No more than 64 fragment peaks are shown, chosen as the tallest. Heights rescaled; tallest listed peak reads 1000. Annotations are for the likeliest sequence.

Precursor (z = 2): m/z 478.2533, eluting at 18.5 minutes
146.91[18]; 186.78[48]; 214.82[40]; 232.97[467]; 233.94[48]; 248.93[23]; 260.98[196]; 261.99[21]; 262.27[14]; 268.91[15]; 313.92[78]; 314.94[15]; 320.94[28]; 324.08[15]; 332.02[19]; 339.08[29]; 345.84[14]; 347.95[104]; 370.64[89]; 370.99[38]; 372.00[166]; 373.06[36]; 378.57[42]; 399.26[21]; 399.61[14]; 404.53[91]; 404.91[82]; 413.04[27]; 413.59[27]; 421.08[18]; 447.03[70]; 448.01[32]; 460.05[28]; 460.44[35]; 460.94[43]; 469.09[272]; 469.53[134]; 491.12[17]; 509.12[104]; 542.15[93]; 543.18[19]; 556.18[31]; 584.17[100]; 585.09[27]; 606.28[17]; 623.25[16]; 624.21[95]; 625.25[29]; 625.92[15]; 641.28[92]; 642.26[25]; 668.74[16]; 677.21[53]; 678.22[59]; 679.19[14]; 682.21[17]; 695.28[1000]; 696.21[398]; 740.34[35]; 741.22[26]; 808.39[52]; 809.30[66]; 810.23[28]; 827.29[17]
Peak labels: 232.97 (a(2)+) | 260.98 (b(2)+) | 347.95 (y(6)++) | 372.00 (y(3)+) | 373.06 (y(3)+ 13C) | 404.53 (y(7)++) | 447.03 (b(4)+) | 469.09 (parent-H2O++) | 509.12 (y(4)+) | 556.18 (a(5)+) | 584.17 (b(5)+) | 585.09 (b(5)+ 13C) | 624.21 (y(5)+) | 625.25 (y(5)+ 13C) | 677.21 (y(6)-H2O+) | 678.22 (y(6)-NH3+) | 679.19 (y(6)-NH3+ 13C) | 695.28 (y(6)+) | 696.21 (y(6)+ 13C) | 808.39 (y(7)+) | 809.30 (b(7)+) | 810.23 (b(7)+ 13C)
Plausible peptides:
- FIADHPQK (0.99)
Modified residues: none; Molecular formula: C44H66N12O12; Error: -0.3 ppm; Bond coverage: 6 of 7; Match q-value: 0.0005; Observed mass: 954.492 Da; Residues whose order the peaks leave open: P6-Q7

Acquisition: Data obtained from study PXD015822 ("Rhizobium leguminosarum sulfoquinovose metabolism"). organism=Rhizobium cf. leguminosarum. Recorded for this sample: material: whole cell lysate; treatment: sulfoquinovose. Protein digestion was performed with trypsin. Instrument: LTQ Orbitrap Elite; fragmentation: CID. Low-resolution MS/MS; allow 0.5 m/z on fragment masses.